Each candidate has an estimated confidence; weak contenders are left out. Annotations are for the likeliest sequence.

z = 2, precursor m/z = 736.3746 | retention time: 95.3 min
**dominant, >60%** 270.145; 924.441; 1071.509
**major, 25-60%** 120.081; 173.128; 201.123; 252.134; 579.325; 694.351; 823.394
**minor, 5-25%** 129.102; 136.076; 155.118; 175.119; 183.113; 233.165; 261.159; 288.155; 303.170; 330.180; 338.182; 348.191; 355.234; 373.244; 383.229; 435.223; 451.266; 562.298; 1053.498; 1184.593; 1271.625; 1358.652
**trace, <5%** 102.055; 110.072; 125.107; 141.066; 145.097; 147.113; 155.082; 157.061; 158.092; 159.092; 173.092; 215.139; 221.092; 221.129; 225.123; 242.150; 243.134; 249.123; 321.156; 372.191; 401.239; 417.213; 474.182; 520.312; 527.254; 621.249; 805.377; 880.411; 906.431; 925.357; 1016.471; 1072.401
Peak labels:
175.12  y1
338.18  y2
451.27  y3
579.33  y4
694.35  y5
823.39  y6
924.44  y7
1071.51  y8
1184.59  y9
1271.63  y10
1358.65  y11
201.12  b2
288.16  b3
401.24  b4
158.09  y1-NH3
321.16  y2-NH3
562.30  y4-NH3
805.38  y6-H2O
906.43  y7-H2O
1053.50  y8-H2O
527.25  y8-H2O²⁺
183.11  b2-H2O
270.15  b3-H2O
383.23  b4-H2O
173.13  a2
373.24  a4
221.13  FT-CO internal
233.17  LF-CO internal
242.15  QI internal
249.12  FT internal
261.16  LF internal
330.18  SLF-H2O internal
348.19  SLF internal
435.22  SSLF internal
474.18  TEDQ internal
102.06  E immonium
120.08  F immonium
136.08  Y immonium
Possible peptides:
#1 LSSLFTEDQIYR [0.99]
Mods: none
Matched intensity: 84%
Backbone bonds with an ion: 11 of 11
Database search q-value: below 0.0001
Measured neutral mass: 1470.735 Da

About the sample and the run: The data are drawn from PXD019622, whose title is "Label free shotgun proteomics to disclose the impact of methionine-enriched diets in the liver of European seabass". Organism of origin: Dicentrarchus labrax. Experimental condition: material: liver; time: 85 days of feeding. The protease here was trypsin. Acquisition was done on Q Exactive.